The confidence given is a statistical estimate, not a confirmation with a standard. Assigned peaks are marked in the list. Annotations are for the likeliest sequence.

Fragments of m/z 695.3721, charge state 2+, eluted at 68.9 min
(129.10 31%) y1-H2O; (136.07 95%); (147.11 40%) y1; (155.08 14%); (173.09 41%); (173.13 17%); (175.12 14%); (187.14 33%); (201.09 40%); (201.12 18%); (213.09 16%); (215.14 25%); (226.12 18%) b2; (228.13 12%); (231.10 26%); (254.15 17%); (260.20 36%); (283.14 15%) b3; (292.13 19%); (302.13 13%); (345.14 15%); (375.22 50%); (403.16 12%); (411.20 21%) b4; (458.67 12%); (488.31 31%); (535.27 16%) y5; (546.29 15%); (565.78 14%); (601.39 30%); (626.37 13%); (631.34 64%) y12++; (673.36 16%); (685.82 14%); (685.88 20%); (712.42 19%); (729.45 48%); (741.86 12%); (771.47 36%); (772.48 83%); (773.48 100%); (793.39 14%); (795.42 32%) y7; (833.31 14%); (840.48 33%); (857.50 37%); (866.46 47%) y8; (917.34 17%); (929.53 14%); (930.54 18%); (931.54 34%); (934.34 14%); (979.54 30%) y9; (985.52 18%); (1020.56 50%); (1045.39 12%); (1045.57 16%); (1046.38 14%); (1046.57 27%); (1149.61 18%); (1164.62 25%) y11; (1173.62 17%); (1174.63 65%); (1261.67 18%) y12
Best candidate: [Carbamidomethyl]-APGQLALFSVSDK
Probability: 85%
Other contenders: anything else, 15%
Elemental formula: C62H100N16O20 | Matched intensity: 20% | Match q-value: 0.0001 | Source protein: Bifunctional purine biosynthesis protein ATIC (ATIC, P31939) | Protein positions: 2-14 | Species: Homo sapiens | Neutral mass: 1388.730 Da | Order not fixed by the main ion series: L7-F8, S9-D12

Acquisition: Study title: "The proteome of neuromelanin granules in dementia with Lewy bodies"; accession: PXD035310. The sample was obtained from Homo sapiens. For digestion, trypsin was used. Data were collected with HCD fragmentation on Orbitrap Fusion Lumos.